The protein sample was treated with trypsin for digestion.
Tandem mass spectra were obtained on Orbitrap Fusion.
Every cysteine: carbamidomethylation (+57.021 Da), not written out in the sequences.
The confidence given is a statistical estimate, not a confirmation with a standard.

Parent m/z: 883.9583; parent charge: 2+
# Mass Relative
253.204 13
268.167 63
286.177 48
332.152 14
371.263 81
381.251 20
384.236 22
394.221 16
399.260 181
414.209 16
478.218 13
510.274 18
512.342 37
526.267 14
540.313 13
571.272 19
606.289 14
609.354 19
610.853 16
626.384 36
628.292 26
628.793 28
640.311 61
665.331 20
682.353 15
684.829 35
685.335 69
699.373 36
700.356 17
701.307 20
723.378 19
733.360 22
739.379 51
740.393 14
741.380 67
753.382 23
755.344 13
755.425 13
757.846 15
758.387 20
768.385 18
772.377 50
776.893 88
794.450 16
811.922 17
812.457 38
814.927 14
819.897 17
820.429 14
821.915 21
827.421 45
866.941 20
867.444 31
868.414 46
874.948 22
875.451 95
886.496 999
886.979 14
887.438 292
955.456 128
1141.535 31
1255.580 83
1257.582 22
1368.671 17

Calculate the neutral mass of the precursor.
The m/z less the proton mass (1.00728), all multiplied by 2, is 1765.902 Da.

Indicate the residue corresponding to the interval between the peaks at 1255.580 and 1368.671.
The match is leucine or isoleucine (L/I): gap 113.091, residue mass 113.084.

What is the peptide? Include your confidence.
ITAIINWSEVNNQHK (almost certain)

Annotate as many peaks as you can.
526.267 -> y4; 640.311 -> y5; 739.379 -> y6; 868.414 -> y7; 955.456 -> y8; 1141.535 -> y9; 571.272 -> y9^2; 1255.580 -> y10; 628.292 -> y10^2; 1368.671 -> y11; 684.829 -> y11^2; 741.380 -> y12^2; 776.893 -> y13^2; 827.421 -> y14^2; 286.177 -> b3; 399.260 -> b4; 512.342 -> b5; 626.384 -> b6; 812.457 -> b7; 394.221 -> y3-H2O; 768.385 -> y13-NH3^2; 268.167 -> b3-H2O; 381.251 -> b4-H2O; 609.354 -> b6-NH3; 794.450 -> b7-H2O; 371.263 -> a4; 874.948 -> precursor-H2O^2; 875.451 -> precursor-NH3^2; 414.209 -> int INW; 628.793 -> y10^2 iso1

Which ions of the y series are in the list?
y4, y5, y6, y7, y8, y9, y10, y11, y12, y13 and y14.